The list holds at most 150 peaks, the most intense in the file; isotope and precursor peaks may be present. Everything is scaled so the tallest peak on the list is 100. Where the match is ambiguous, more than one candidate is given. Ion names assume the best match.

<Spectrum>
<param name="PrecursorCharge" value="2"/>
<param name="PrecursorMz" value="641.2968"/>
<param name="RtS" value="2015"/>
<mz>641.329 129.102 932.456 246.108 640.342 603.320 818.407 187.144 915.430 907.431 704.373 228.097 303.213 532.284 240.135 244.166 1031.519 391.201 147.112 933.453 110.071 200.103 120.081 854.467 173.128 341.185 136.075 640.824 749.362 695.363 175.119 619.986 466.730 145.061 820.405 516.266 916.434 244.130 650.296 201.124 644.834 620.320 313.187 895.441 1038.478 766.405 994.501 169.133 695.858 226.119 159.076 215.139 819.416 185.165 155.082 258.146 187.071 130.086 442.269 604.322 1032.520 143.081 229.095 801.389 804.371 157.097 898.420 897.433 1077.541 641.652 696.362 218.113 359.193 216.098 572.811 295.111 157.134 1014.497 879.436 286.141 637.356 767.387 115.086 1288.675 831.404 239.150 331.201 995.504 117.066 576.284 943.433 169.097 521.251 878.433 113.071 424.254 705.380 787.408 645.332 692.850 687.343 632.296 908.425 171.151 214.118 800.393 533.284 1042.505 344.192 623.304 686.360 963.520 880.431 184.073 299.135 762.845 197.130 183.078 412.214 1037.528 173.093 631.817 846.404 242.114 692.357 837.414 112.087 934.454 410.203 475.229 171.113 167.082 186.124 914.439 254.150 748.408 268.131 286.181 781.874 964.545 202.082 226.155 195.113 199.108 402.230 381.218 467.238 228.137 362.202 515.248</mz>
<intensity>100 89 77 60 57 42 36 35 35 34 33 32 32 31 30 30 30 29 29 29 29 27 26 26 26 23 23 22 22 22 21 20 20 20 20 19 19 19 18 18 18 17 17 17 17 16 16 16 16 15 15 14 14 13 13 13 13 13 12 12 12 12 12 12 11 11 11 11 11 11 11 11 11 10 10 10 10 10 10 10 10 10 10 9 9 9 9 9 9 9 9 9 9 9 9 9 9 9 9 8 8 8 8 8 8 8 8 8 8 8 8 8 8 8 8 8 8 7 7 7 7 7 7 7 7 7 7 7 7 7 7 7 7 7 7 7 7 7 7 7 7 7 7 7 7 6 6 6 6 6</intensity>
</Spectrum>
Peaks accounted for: y1 at 175.119, y5 at 521.251, y6 at 650.296, y7 at 749.362, y8 at 820.405, y9 at 907.431, y10 at 1038.478, b2 at 143.081, b3 at 244.130, b3-H2O at 226.119, a2 at 115.086, Imm-R-NH3 at 112.087
Peptide matches:
- AATMSAVEAATCR - 0.90
Monoisotopic mass: 1280.5853 Da; Mass error: -4.9 ppm; Intensity explained: 9%; Bond coverage: 8 of 12; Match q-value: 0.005; Order not shown by the fragments: A9-C12

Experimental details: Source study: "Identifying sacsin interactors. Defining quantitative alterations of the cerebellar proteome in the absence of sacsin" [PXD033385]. Species in the dataset: Homo sapiens and Mus musculus. Recorded for this sample: strain: C57BL/6; material: cerebellum; genotype: Sacs knockout; extract: whole tissue lysate (8 M urea); method: Orbitrap Exploris 480. Digested with trypsin. Fragmentation was done with HCD.